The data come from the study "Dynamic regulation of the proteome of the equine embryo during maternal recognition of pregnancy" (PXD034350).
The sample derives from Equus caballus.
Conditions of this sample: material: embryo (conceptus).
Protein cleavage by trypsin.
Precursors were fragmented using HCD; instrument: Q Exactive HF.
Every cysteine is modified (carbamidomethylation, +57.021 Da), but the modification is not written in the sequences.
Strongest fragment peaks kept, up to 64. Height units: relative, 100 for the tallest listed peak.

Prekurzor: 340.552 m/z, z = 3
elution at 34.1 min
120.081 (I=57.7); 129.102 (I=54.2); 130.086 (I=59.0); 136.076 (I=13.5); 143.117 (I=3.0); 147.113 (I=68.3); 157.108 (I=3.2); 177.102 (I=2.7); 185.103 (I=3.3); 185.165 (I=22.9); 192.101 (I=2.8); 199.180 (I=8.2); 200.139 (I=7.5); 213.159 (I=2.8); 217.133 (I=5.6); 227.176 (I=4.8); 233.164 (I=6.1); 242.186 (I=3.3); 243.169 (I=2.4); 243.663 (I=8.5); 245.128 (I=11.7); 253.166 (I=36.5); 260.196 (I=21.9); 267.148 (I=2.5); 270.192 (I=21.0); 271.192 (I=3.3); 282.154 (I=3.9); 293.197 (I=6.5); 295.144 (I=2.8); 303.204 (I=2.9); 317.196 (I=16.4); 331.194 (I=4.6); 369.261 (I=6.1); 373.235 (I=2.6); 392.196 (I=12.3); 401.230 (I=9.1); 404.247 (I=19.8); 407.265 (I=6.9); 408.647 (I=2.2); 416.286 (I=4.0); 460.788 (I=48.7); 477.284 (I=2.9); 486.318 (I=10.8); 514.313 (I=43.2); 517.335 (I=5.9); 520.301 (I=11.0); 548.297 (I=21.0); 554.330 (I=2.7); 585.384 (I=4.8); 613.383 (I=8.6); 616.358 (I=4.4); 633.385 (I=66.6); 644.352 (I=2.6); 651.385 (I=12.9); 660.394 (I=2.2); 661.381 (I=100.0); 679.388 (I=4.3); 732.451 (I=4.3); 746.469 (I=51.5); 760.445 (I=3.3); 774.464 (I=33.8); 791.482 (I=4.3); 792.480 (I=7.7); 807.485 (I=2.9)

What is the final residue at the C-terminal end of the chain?
Lysine, written K.

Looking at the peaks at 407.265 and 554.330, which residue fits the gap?
The gap comes to 147.065. The residue that fits is phenylalanine (F), residue mass 147.068.

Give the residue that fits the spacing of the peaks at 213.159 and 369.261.
Between the peaks lies a gap of 156.102, matching arginine (R), for which the residue mass is 156.101.

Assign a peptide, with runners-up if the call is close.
{"VIRPFFLK": "very strong"}

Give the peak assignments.
147.113 is y1; 260.196 is y2; 407.265 is y3; 554.330 is y4; 651.385 is y5; 807.485 is y6; 404.247 is y6++; 460.788 is y7++; 213.159 is b2; 369.261 is b3; 613.383 is b5; 760.445 is b6; 129.102 is y1-H2O; 130.086 is y1-NH3; 242.186 is y2-H2O; 243.169 is y2-NH3; 185.165 is a2; 585.384 is a5; 732.451 is a6; 392.196 is internal PFF; 401.230 is internal RPF; 514.313 is internal IRPF; 548.297 is internal RPFF; 120.081 is imm(F)

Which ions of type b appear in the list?
b2, b3, b5 and b6.